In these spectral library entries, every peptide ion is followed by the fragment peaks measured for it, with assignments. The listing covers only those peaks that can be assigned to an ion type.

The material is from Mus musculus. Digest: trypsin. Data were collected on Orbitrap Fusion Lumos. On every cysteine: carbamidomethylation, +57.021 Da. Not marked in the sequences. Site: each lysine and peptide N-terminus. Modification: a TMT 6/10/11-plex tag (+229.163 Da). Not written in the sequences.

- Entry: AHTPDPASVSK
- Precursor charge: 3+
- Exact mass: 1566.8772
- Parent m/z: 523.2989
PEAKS
'751.392','100' = b5
'463.307','79' = y2
'649.408','67' = y4
'539.313','58' = b3
'733.381','56' = b5-H2O
'438.265','52' = b2
'230.170','45' = intact tag
'562.375','29' = y3
'817.497','28' = y6
'720.444','26' = y5
'376.275','24' = y1
'301.207','22' = b1
'213.086','21' = int(PD)
'238.118','13' = int(PAS-H2O)
'219.636','12' = b2++
'141.102','12' = int(PA-CO)
'511.319','11' = a3
'169.097','11' = int(PA)
'410.271','9' = a2
'256.129','9' = int(PAS)
'273.212','8' = a1
'424.726','8' = b6++
'159.112','8' = int(SV-CO)
'460.245','7' = b7++
'521.303','7' = b3-H2O
'988.504','7' = b8-H2O
'261.155','6' = b3-H2O++
'451.239','5' = b7-H2O++
'618.355','5' = b4-H2O
'185.092','4' = int(PD-CO)
'314.134','4' = int(TPD)
'381.176','4' = int(PDPA)
'799.489','3' = y6-H2O
'110.071','3' = imm H
'310.139','3' = int(PDP)
'415.720','3' = b6-H2O++
'400.246','3' = y6-H2O++
'631.397','3' = y4-H2O
'187.107','3' = int(SV)
Confidence: 0.99